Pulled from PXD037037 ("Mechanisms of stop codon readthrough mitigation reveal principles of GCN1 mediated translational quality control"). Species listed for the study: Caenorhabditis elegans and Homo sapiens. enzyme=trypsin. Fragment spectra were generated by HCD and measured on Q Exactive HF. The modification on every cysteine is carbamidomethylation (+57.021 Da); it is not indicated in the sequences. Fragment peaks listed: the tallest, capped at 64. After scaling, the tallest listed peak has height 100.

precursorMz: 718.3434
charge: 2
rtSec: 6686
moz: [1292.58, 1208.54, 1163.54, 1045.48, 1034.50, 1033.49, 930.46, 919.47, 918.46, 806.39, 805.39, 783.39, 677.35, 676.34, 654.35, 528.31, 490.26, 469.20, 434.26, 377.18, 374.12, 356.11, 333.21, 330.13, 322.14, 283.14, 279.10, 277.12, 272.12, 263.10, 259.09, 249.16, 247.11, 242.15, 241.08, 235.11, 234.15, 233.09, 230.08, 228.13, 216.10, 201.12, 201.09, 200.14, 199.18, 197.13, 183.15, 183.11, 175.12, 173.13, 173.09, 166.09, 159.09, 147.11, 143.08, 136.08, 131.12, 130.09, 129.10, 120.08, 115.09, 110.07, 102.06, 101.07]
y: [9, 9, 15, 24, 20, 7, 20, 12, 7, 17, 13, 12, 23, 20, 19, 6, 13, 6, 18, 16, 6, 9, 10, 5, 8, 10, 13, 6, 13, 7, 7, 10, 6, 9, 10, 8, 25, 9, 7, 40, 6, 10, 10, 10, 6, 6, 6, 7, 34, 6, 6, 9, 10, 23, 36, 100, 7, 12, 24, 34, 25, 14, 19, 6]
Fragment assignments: 102.06 [imm E] | 120.08 [imm F] | 129.10 [y1-H2O] | 130.09 [y1-NH3] | 136.08 [imm Y] | 147.11 [y1] | 200.14 [a3] | 228.13 [b3] | 234.15 [y2] | 322.14 [int GYT] | 333.21 [y3] | 434.26 [y4] | 654.35 [y6] | 783.39 [y7] | 930.46 [y8] | 1045.48 [y9] | 1208.54 [y10]
Likeliest peptide: GGLYDFEGYTVSK (very high)
Modified residues: none
Elemental formula: C66H94N14O22
Monoisotopic mass: 1434.6667 Da
Bond coverage: 9 of 12
Protein: Mitotic chromosome and X-chromosome-associated protein mix-1 (mix-1, Q09591)
Position in protein: 967-979
Species: Caenorhabditis elegans
Neutral mass: 1434.672 Da